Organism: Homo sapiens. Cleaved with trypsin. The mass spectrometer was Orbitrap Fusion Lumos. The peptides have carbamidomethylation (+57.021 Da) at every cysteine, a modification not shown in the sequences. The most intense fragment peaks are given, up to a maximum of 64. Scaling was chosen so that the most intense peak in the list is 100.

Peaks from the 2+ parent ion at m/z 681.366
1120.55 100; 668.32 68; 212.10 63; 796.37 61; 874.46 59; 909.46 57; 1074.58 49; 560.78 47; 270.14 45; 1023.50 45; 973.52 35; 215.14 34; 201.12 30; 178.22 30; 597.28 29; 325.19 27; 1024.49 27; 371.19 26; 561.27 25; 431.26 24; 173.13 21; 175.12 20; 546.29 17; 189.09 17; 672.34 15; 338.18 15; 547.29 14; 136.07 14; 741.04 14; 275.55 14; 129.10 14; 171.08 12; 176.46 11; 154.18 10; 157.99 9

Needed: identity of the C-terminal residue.
K, lysine.

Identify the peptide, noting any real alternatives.
STVTVNTIDLGNK
Estimated confidence: very high

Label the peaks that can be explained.
431.26 [y4] | 546.29 [y5] | 874.46 [y8] | 973.52 [y9] | 1074.58 [y10] | 189.09 [b2] | 129.10 [y1-H2O] | 171.08 [b2-H2O] | 270.14 [b3-H2O] | 371.19 [b4-H2O]
Looks chimeric with: LEPNLQAQMYR (2+), giving 175.12 [y1] | 338.18 [y2] | 597.28 [y4] | 668.32 [y5] | 796.37 [y6] | 909.46 [y7] | 1023.50 [y8] | 1120.55 [y9]